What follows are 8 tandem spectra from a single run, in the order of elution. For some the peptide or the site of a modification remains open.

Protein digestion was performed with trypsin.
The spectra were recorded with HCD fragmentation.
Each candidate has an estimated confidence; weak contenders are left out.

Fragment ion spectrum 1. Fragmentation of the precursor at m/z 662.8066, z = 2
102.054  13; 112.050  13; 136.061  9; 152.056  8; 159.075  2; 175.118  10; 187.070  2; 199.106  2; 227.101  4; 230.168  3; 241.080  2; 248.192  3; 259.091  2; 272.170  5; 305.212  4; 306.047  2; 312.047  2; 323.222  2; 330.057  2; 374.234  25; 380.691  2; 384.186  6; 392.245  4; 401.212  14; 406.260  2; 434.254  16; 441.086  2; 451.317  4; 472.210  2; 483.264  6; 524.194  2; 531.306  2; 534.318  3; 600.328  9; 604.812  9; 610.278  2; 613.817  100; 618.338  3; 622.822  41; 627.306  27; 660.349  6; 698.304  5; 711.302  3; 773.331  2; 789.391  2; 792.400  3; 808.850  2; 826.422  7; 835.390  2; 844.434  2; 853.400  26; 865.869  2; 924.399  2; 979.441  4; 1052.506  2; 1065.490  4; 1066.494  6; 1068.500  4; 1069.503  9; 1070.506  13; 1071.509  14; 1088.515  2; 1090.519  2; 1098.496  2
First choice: [TMTpro]-S[Phospho]PEPEPER
Match probability: 0.95
Molecular formula: C47[13C]7H87N12[15N]2O22P | Calculated monoisotopic mass: 1323.6033 Da
Annotated peaks:
102.054  13 = imm E; 112.050  13 = none; 136.061  9 = none; 152.056  8 = none; 159.075  2 = none; 175.118  10 = y1; 187.070  2 = none; 199.106  2 = internal-PE-CO; 227.101  4 = internal-PE; 230.168  3 = none; 241.080  2 = none; 248.192  3 = none; 259.091  2 = none; 272.170  5 = none; 305.212  4 = whole tag; 306.047  2 = none; 312.047  2 = none; 323.222  2 = none; 330.057  2 = none; 374.234  25 = none; 380.691  2 = none; 384.186  6 = y3-NH3; 392.245  4 = none; 401.212  14 = y3; 406.260  2 = none; 434.254  16 = none; 441.086  2 = none; 451.317  4 = none; 472.210  2 = b1; 483.264  6 = none; 524.194  2 = none; 531.306  2 = none; 534.318  3 = none; 600.328  9 = b3-H3PO4; 604.812  9 = none; 610.278  2 = y5-NH3; 613.817  100 = precursor-H3PO4^2; 618.338  3 = none; 622.822  41 = none; 627.306  27 = y5; 660.349  6 = none; 698.304  5 = b3; 711.302  3 = none; 773.331  2 = none; 789.391  2 = none; 792.400  3 = none; 808.850  2 = none; 826.422  7 = b5-H3PO4; 835.390  2 = y7-H2O; 844.434  2 = none; 853.400  26 = y7; 865.869  2 = none; 924.399  2 = b5; 979.441  4 = none; 1052.506  2 = b7-H3PO4; 1065.490  4 = none; 1066.494  6 = none; 1068.500  4 = none; 1069.503  9 = none; 1070.506  13 = none; 1071.509  14 = none; 1088.515  2 = none; 1090.519  2 = none; 1098.496  2 = none

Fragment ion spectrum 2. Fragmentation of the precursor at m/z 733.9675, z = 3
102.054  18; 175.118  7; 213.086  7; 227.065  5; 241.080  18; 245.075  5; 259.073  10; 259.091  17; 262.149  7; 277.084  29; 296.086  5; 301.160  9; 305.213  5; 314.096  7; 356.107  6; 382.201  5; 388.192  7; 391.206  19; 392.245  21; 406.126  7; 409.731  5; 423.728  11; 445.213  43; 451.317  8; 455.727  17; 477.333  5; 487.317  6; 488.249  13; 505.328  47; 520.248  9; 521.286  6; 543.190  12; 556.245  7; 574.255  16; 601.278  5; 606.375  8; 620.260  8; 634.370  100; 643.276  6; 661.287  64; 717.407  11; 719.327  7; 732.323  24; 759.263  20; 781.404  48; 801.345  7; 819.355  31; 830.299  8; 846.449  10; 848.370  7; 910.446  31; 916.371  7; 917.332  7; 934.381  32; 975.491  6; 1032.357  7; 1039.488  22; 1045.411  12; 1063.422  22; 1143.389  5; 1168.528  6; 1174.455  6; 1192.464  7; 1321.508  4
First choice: [TMTpro]-SLEM[Oxidation]EEEDSASEGSGS[Phospho]R
Match probability: 0.50
Next best: [TMTpro]-SLEM[Oxidation]EEEDSASEGS[Phospho]GSR, probability 0.35
The doubt is over which residue is modified.
Annotated peaks, taking the likeliest candidate:
102.054  18 = imm E; 175.118  7 = y1; 213.086  7 = none; 227.065  5 = internal-ED-H2O; 241.080  18 = internal-EE-H2O; 245.075  5 = internal-ED; 259.073  10 = internal-EM[Oxidation]-H2O; 259.091  17 = internal-EE; 262.149  7 = none; 277.084  29 = internal-EM[Oxidation]; 296.086  5 = none; 301.160  9 = y3-H3PO4; 305.213  5 = whole tag; 314.096  7 = none; 356.107  6 = none; 382.201  5 = none; 388.192  7 = y4-H3PO4; 391.206  19 = none; 392.245  21 = b1; 406.126  7 = internal-EM[Oxidation]E; 409.731  5 = none; 423.728  11 = none; 445.213  43 = y5-H3PO4; 451.317  8 = none; 455.727  17 = none; 477.333  5 = a2; 487.317  6 = b2-H2O; 488.249  13 = none; 505.328  47 = b2; 520.248  9 = none; 521.286  6 = none; 543.190  12 = y5; 556.245  7 = none; 574.255  16 = y6-H3PO4; 601.278  5 = none; 606.375  8 = a3; 620.260  8 = none; 634.370  100 = b3; 643.276  6 = none; 661.287  64 = y7-H3PO4; 717.407  11 = b4-CH4SO; 719.327  7 = none; 732.323  24 = y8-H3PO4; 759.263  20 = y7; 781.404  48 = b4; 801.345  7 = none; 819.355  31 = y9-H3PO4; 830.299  8 = y8; 846.449  10 = b5-CH4SO; 848.370  7 = none; 910.446  31 = b5; 916.371  7 = none; 917.332  7 = y9; 934.381  32 = y10-H3PO4; 975.491  6 = b6-CH4SO; 1032.357  7 = y10; 1039.488  22 = b6; 1045.411  12 = none; 1063.422  22 = y11-H3PO4; 1143.389  5 = y11-H2O; 1168.528  6 = b7; 1174.455  6 = none; 1192.464  7 = y12-H3PO4; 1321.508  4 = y13-H3PO4

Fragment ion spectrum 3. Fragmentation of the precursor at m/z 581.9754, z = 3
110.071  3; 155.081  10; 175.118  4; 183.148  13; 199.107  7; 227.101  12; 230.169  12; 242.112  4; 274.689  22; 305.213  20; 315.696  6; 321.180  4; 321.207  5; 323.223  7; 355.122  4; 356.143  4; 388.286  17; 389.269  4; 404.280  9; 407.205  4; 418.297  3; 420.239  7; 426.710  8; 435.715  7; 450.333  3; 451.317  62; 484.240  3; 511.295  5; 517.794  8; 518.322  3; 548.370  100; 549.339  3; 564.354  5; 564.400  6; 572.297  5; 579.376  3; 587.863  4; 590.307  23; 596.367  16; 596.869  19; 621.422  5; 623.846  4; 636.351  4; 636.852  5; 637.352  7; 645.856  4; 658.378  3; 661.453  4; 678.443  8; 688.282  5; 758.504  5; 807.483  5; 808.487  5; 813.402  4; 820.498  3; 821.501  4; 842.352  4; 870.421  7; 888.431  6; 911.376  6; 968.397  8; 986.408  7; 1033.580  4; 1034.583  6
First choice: [TMTpro]-DST[Phospho]PGSGPLPK[TMTpro]
Match probability: 0.65
Next best: [TMTpro]-DS[Phospho]TPGSGPLPK[TMTpro], probability 0.30
The doubt is over which residue is modified.
Annotated peaks, taking the likeliest candidate:
110.071  3 = none; 155.081  10 = internal-PG; 175.118  4 = none; 183.148  13 = none; 199.107  7 = none; 227.101  12 = none; 230.169  12 = none; 242.112  4 = internal-PGS; 274.689  22 = y2^2; 305.213  20 = whole tag; 315.696  6 = none; 321.180  4 = none; 321.207  5 = none; 323.223  7 = none; 355.122  4 = none; 356.143  4 = none; 388.286  17 = none; 389.269  4 = none; 404.280  9 = none; 407.205  4 = none; 418.297  3 = none; 420.239  7 = b1; 426.710  8 = none; 435.715  7 = none; 450.333  3 = none; 451.317  62 = y1; 484.240  3 = none; 511.295  5 = none; 517.794  8 = none; 518.322  3 = none; 548.370  100 = y2; 549.339  3 = none; 564.354  5 = none; 564.400  6 = none; 572.297  5 = none; 579.376  3 = none; 587.863  4 = none; 590.307  23 = b3-H3PO4; 596.367  16 = none; 596.869  19 = none; 621.422  5 = none; 623.846  4 = none; 636.351  4 = none; 636.852  5 = none; 637.352  7 = none; 645.856  4 = none; 658.378  3 = none; 661.453  4 = y3; 678.443  8 = none; 688.282  5 = b3; 758.504  5 = y4; 807.483  5 = none; 808.487  5 = none; 813.402  4 = none; 820.498  3 = none; 821.501  4 = none; 842.352  4 = b5; 870.421  7 = none; 888.431  6 = b7-H3PO4; 911.376  6 = b6-H2O; 968.397  8 = b7-H2O; 986.408  7 = b7; 1033.580  4 = none; 1034.583  6 = none

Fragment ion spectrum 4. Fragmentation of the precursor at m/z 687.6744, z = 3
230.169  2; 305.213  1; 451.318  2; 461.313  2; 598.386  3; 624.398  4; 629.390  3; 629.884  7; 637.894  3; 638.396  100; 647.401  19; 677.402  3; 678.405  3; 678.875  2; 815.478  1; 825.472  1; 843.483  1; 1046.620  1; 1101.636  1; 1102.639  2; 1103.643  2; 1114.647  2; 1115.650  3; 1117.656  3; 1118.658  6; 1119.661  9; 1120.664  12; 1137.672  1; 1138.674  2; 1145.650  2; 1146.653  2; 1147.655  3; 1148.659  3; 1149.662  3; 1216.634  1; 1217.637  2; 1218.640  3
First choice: [TMTpro]-SVSGASTGLSSSPLSS[Phospho]PR
Match probability: 0.25
Next best: [TMTpro]-SVSGASTGLSSS[Phospho]PLSSPR, probability 0.15; [TMTpro]-SVSGASTGLSSSPLS[Phospho]SPR, probability 0.05; other, probability 0.55
The doubt is over which residue is modified.
Annotated peaks, taking the likeliest candidate:
230.169  2 = none; 305.213  1 = whole tag; 451.318  2 = none; 461.313  2 = none; 598.386  3 = none; 624.398  4 = none; 629.390  3 = none; 629.884  7 = none; 637.894  3 = none; 638.396  100 = none; 647.401  19 = none; 677.402  3 = none; 678.405  3 = none; 678.875  2 = none; 815.478  1 = none; 825.472  1 = none; 843.483  1 = none; 1046.620  1 = none; 1101.636  1 = none; 1102.639  2 = none; 1103.643  2 = none; 1114.647  2 = none; 1115.650  3 = none; 1117.656  3 = none; 1118.658  6 = none; 1119.661  9 = none; 1120.664  12 = none; 1137.672  1 = none; 1138.674  2 = none; 1145.650  2 = none; 1146.653  2 = none; 1147.655  3 = none; 1148.659  3 = none; 1149.662  3 = none; 1216.634  1 = none; 1217.637  2 = none; 1218.640  3 = none

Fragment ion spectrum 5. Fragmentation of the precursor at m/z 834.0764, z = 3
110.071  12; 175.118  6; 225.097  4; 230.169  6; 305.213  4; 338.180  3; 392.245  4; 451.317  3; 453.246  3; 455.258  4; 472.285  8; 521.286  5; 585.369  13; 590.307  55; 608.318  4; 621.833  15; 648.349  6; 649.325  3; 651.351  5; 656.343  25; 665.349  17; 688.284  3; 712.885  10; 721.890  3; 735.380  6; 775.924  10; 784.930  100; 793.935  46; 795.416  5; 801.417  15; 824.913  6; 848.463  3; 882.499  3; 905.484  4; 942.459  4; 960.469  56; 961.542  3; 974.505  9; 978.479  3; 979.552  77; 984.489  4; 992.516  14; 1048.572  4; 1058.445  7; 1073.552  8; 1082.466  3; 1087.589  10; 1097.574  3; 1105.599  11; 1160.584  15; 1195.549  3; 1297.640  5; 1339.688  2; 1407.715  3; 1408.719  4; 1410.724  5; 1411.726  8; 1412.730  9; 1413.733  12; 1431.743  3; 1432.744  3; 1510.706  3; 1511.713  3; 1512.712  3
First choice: [TMTpro]-EVDSLGSIHSIPSTS[Phospho]VSTGSR
Match probability: 0.30
Next best: [TMTpro]-EVDSLGSIHSIPSTSVS[Phospho]TGSR, probability 0.25; [TMTpro]-EVDSLGSIHSIPST[Phospho]SVSTGSR, probability 0.10; [TMTpro]-EVDSLGSIHSIPS[Phospho]TSVSTGSR, probability 0.10; other, probability 0.25
The doubt is over which residue is modified.
Annotated peaks, taking the likeliest candidate:
110.071  12 = imm H; 175.118  6 = y1; 225.097  4 = none; 230.169  6 = none; 305.213  4 = whole tag; 338.180  3 = internal-SIH; 392.245  4 = none; 451.317  3 = none; 453.246  3 = none; 455.258  4 = none; 472.285  8 = none; 521.286  5 = none; 585.369  13 = none; 590.307  55 = none; 608.318  4 = none; 621.833  15 = b9^2; 648.349  6 = b3; 649.325  3 = y13-H3PO4^2; 651.351  5 = none; 656.343  25 = b10-H2O^2; 665.349  17 = b10^2; 688.284  3 = none; 712.885  10 = b11-H2O^2; 721.890  3 = b11^2; 735.380  6 = b4; 775.924  10 = none; 784.930  100 = none; 793.935  46 = none; 795.416  5 = none; 801.417  15 = precursor-H3PO4^3; 824.913  6 = none; 848.463  3 = b5; 882.499  3 = none; 905.484  4 = b6; 942.459  4 = none; 960.469  56 = y10-H3PO4; 961.542  3 = none; 974.505  9 = b7-H2O; 978.479  3 = none; 979.552  77 = none; 984.489  4 = none; 992.516  14 = b7; 1048.572  4 = none; 1058.445  7 = y10; 1073.552  8 = y11-H3PO4; 1082.466  3 = none; 1087.589  10 = b8-H2O; 1097.574  3 = none; 1105.599  11 = b8; 1160.584  15 = y12-H3PO4; 1195.549  3 = none; 1297.640  5 = y13-H3PO4; 1339.688  2 = none; 1407.715  3 = none; 1408.719  4 = none; 1410.724  5 = y14-H3PO4; 1411.726  8 = none; 1412.730  9 = none; 1413.733  12 = none; 1431.743  3 = none; 1432.744  3 = none; 1510.706  3 = none; 1511.713  3 = none; 1512.712  3 = none

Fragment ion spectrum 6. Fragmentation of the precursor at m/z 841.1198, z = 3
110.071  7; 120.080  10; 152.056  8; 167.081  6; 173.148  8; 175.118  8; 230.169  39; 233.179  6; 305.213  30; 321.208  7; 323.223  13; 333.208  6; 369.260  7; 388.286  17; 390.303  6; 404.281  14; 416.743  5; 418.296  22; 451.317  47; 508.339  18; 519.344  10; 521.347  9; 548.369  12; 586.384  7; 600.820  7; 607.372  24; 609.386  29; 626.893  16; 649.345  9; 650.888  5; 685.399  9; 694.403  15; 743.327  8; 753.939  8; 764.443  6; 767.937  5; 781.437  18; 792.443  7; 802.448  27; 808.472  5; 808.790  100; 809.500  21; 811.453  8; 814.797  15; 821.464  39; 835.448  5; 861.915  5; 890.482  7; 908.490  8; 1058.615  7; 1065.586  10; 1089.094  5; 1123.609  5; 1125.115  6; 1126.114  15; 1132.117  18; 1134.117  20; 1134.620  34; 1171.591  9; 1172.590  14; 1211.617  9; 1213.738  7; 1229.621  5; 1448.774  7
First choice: [TMTpro]-K[TMTpro]LTFDSSFS[Phospho]PNTGK[TMTpro]
Match probability: 0.95
Molecular formula: C92[13C]21H181N20[15N]6O35P | Calculated monoisotopic mass: 2520.3447 Da
Annotated peaks:
110.071  7 = none; 120.080  10 = imm F; 152.056  8 = none; 167.081  6 = none; 173.148  8 = none; 175.118  8 = none; 230.169  39 = none; 233.179  6 = none; 305.213  30 = whole tag; 321.208  7 = none; 323.223  13 = none; 333.208  6 = none; 369.260  7 = b1^2; 388.286  17 = none; 390.303  6 = none; 404.281  14 = none; 416.743  5 = none; 418.296  22 = none; 451.317  47 = y1; 508.339  18 = y2; 519.344  10 = none; 521.347  9 = none; 548.369  12 = none; 586.384  7 = none; 600.820  7 = none; 607.372  24 = b5^2; 609.386  29 = y3; 626.893  16 = none; 649.345  9 = none; 650.888  5 = b6^2; 685.399  9 = b7-H2O^2; 694.403  15 = b7^2; 743.327  8 = none; 753.939  8 = none; 764.443  6 = none; 767.937  5 = b8^2; 781.437  18 = none; 792.443  7 = none; 802.448  27 = b9-H3PO4^2; 808.472  5 = none; 808.790  100 = none; 809.500  21 = none; 811.453  8 = none; 814.797  15 = none; 821.464  39 = none; 835.448  5 = precursor-NH3^3; 861.915  5 = none; 890.482  7 = none; 908.490  8 = none; 1058.615  7 = none; 1065.586  10 = none; 1089.094  5 = none; 1123.609  5 = y8-H3PO4; 1125.115  6 = none; 1126.114  15 = none; 1132.117  18 = none; 1134.117  20 = none; 1134.620  34 = none; 1171.591  9 = none; 1172.590  14 = none; 1211.617  9 = none; 1213.738  7 = b5; 1229.621  5 = none; 1448.774  7 = none

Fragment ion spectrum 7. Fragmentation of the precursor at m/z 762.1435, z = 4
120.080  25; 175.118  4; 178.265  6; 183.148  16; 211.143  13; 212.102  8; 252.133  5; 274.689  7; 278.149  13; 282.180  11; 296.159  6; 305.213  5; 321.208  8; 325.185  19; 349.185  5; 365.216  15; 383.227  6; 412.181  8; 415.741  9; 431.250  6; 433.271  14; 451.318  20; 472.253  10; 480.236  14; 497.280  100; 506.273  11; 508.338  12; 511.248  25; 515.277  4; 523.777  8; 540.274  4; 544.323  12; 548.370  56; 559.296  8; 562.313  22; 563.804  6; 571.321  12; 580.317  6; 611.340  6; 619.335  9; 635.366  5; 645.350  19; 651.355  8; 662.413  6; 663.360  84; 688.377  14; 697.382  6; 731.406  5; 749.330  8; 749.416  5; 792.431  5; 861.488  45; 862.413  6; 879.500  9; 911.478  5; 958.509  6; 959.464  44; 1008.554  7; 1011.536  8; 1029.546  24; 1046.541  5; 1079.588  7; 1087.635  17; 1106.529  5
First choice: [TMTpro]-QETPPTAPIATVESAAAFPLAT[Phospho]PPQR
Match probability: 0.99
Molecular formula: C127[13C]7H215N32[15N]2O44P | Calculated monoisotopic mass: 3044.5545 Da
Annotated peaks:
120.080  25 = imm F; 175.118  4 = y1; 178.265  6 = none; 183.148  16 = internal-PI-CO; 211.143  13 = internal-PI; 212.102  8 = none; 252.133  5 = none; 274.689  7 = none; 278.149  13 = internal-TPP-H2O; 282.180  11 = internal-API; 296.159  6 = internal-TPP; 305.213  5 = whole tag; 321.208  8 = none; 325.185  19 = none; 349.185  5 = none; 365.216  15 = none; 383.227  6 = internal-TAPI; 412.181  8 = none; 415.741  9 = none; 431.250  6 = y8-H3PO4^2; 433.271  14 = b1; 451.318  20 = none; 472.253  10 = none; 480.236  14 = y8^2; 497.280  100 = y4; 506.273  11 = none; 508.338  12 = none; 511.248  25 = none; 515.277  4 = none; 523.777  8 = none; 540.274  4 = none; 544.323  12 = none; 548.370  56 = none; 559.296  8 = none; 562.313  22 = b2; 563.804  6 = none; 571.321  12 = none; 580.317  6 = y5-H3PO4; 611.340  6 = y12-H3PO4^2; 619.335  9 = none; 635.366  5 = a3; 645.350  19 = b3-H2O; 651.355  8 = y6-H3PO4; 662.413  6 = none; 663.360  84 = b3; 688.377  14 = none; 697.382  6 = none; 731.406  5 = none; 749.330  8 = y6; 749.416  5 = none; 792.431  5 = none; 861.488  45 = y8-H3PO4; 862.413  6 = y7; 879.500  9 = none; 911.478  5 = none; 958.509  6 = b6; 959.464  44 = y8; 1008.554  7 = y9-H3PO4; 1011.536  8 = b7-H2O; 1029.546  24 = b7; 1046.541  5 = none; 1079.588  7 = y10-H3PO4; 1087.635  17 = none; 1106.529  5 = y9

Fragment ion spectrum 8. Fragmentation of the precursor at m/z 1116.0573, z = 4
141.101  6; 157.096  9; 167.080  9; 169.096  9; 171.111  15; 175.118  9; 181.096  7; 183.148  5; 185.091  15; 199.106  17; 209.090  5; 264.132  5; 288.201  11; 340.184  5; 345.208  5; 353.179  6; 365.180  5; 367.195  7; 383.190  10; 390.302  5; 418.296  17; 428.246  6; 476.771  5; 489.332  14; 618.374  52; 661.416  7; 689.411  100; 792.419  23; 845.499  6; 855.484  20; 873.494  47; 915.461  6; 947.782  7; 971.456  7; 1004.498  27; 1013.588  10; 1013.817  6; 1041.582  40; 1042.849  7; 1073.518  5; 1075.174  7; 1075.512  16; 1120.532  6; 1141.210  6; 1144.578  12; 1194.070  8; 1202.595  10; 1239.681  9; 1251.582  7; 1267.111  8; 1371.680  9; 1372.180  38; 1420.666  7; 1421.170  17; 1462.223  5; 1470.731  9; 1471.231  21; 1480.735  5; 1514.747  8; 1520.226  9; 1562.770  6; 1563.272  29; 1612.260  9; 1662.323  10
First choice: [TMTpro]-LAEAPSPAPTPSPTPLEDFGLQTSASPGRLS[Phospho]PDFVEELR
Match probability: 0.75
Next best: [TMTpro]-LAEAPSPAPTPSPTPLEDFGLQTSAS[Phospho]PGRLSPDFVEELR, probability 0.10; other, probability 0.15
The doubt is over which residue is modified.
Annotated peaks, taking the likeliest candidate:
141.101  6 = internal-AP-CO; 157.096  9 = internal-PS-CO; 167.080  9 = internal-PS-H2O; 169.096  9 = internal-AP; 171.111  15 = internal-GL; 175.118  9 = y1; 181.096  7 = internal-PT-H2O; 183.148  5 = none; 185.091  15 = internal-PS; 199.106  17 = internal-PT; 209.090  5 = none; 264.132  5 = none; 288.201  11 = y2; 340.184  5 = internal-PLE; 345.208  5 = none; 353.179  6 = internal-APSP; 365.180  5 = none; 367.195  7 = internal-PAPT; 383.190  10 = internal-PTPS; 390.302  5 = a1; 418.296  17 = b1; 428.246  6 = none; 476.771  5 = none; 489.332  14 = b2; 618.374  52 = b3; 661.416  7 = a4; 689.411  100 = b4; 792.419  23 = y6; 845.499  6 = a6; 855.484  20 = b6-H2O; 873.494  47 = b6; 915.461  6 = none; 947.782  7 = none; 971.456  7 = none; 1004.498  27 = y8; 1013.588  10 = a8; 1013.817  6 = none; 1041.582  40 = b8; 1042.849  7 = none; 1073.518  5 = y9-H3PO4; 1075.174  7 = none; 1075.512  16 = none; 1120.532  6 = none; 1141.210  6 = none; 1144.578  12 = y21-H3PO4^2; 1194.070  8 = none; 1202.595  10 = none; 1239.681  9 = b10; 1251.582  7 = none; 1267.111  8 = none; 1371.680  9 = y25-H3PO4^2; 1372.180  38 = none; 1420.666  7 = y25^2; 1421.170  17 = y25^2 iso1; 1462.223  5 = none; 1470.731  9 = y27-H3PO4^2; 1471.231  21 = y27-H3PO4^2 iso1; 1480.735  5 = none; 1514.747  8 = none; 1520.226  9 = none; 1562.770  6 = y29-H3PO4^2; 1563.272  29 = none; 1612.260  9 = none; 1662.323  10 = none